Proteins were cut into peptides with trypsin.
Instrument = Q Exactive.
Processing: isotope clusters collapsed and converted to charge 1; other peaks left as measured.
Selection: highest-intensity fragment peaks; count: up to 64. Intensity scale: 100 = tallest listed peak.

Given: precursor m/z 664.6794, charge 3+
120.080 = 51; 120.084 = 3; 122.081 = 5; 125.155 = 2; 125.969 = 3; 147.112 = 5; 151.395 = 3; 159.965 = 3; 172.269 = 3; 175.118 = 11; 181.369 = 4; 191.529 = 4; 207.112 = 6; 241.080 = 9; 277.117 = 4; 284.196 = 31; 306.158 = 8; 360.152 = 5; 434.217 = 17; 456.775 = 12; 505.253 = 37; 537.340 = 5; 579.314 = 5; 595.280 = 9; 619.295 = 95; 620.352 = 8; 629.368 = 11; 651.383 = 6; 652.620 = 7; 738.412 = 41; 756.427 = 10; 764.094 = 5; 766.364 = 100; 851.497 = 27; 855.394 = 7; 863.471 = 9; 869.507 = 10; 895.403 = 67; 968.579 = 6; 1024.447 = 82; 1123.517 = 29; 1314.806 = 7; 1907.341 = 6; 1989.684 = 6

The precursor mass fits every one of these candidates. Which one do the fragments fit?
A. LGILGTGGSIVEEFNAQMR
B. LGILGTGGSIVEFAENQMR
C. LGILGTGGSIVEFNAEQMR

A, i.e. LGILGTGGSIVEEFNAQMR.

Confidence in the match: 99%
Matched peaks: 175.118 [y1+], 306.158 [y2+], 434.217 [y3+], 505.253 [y4+], 619.295 [y5+], 766.364 [y6+], 895.403 [y7+], 1024.447 [y8+], 1123.517 [y9+], 284.196 [b3+], 756.427 [b9+], 869.507 [b10+], 968.579 [b11+], 537.340 [b6-H2O+], 651.383 [b8-H2O+], 738.412 [b9-H2O+], 851.497 [b10-H2O+], 277.117 [int(EF)], 120.080 [immonium F]